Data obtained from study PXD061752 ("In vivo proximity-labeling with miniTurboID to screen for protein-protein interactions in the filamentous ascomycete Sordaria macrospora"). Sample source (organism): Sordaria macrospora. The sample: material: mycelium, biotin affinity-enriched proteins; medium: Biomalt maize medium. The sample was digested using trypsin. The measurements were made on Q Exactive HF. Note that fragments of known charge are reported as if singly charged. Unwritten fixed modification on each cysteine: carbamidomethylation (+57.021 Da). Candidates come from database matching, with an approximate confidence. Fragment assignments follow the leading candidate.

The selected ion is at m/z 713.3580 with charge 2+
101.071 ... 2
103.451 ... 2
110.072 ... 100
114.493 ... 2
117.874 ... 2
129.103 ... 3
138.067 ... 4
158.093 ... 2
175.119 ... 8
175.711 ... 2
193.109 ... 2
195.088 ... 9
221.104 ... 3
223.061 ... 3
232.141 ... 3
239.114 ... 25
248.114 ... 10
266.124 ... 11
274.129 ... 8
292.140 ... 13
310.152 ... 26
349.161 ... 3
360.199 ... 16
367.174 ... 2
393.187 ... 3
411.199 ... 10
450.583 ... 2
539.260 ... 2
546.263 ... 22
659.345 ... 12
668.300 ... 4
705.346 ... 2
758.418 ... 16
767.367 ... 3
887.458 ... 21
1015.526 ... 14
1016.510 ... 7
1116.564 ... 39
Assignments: 101.071: Imm-Q; 110.072: Imm-H; 158.093: y1-NH3; 175.119: y1; 221.104: internal TH-H2O; 232.141: y2; 239.114: internal TH; 292.140: b3-H2O; 310.152: b3; 349.161: internal HTQ-H2O; 360.199: y3; 367.174: internal HTQ; 393.187: b4-H2O; 411.199: b4; 539.260: b5; 546.263: y5; 659.345: y6; 668.300: b6; 758.418: y7; 767.367: b7; 887.458: y8; 1015.526: y9; 1116.564: y10
Best candidate: ATHTQEVLGEQGR
Certainty: 99%
Modifications: none; Formula: C58H96N20O22; Error: +0.5 ppm; Share of listed intensity explained: 84%; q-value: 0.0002; Taxon: Sordaria macrospora; Measured neutral mass: 1424.701 Da